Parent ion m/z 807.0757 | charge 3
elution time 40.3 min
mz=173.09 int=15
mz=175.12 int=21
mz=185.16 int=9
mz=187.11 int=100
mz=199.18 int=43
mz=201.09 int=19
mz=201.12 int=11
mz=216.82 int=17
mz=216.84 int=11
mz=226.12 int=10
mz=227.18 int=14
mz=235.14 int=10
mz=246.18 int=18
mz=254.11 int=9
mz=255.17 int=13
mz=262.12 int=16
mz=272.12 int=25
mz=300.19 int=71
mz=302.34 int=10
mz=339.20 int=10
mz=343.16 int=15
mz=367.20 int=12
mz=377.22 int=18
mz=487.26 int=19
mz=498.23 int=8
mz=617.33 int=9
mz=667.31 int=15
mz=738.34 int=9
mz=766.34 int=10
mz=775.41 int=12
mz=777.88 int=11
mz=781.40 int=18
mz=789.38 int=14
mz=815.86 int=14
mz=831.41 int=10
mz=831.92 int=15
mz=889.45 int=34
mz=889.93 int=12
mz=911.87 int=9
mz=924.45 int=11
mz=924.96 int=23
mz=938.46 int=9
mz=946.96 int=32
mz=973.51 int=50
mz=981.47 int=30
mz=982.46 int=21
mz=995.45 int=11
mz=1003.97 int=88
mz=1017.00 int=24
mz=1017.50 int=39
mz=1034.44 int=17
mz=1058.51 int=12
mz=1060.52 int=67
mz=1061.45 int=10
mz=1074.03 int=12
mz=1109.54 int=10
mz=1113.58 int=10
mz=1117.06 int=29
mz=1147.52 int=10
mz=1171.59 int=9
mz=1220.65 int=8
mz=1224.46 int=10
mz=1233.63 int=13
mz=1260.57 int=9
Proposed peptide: SVIINDTDRPGFMPTNANVMVK - 0.90
PTMs: none
Molecular formula: C104H171N29O33S2
Precursor error: +0.7 ppm
Share of listed intensity explained: 52%
Measured neutral mass: 2418.205 Da
Residues whose order the peaks leave open: S1-V2, T7-D8, R9-M13, P14-T15, N16-V19, V21-K22
Ions assigned:
187.11  b2
199.18  internal-II-CO
227.18  internal-II
246.18  y2
300.19  b3
343.16  internal-IND
377.22  y3
487.26  y9 2+
498.23  internal-PTNAN
775.41  y7
781.40  y14 2+
889.45  y16 2+
946.96  y17 2+
973.51  y9
995.45  y18-NH3 2+
1003.97  y18 2+
1060.52  y19 2+
1117.06  y20 2+
1233.63  y11-H2O

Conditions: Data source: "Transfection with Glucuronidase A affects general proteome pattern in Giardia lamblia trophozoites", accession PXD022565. Sample: Giardia duodenalis assemblage B. Recorded for this sample: strain: WBC6; material: trophozoites; genotype: wild type (untransfected); medium: modified TYI-S-33. The digest was prepared with trypsin. The peptide ions were fragmented by HCD; the mass spectrometer was Q Exactive HF.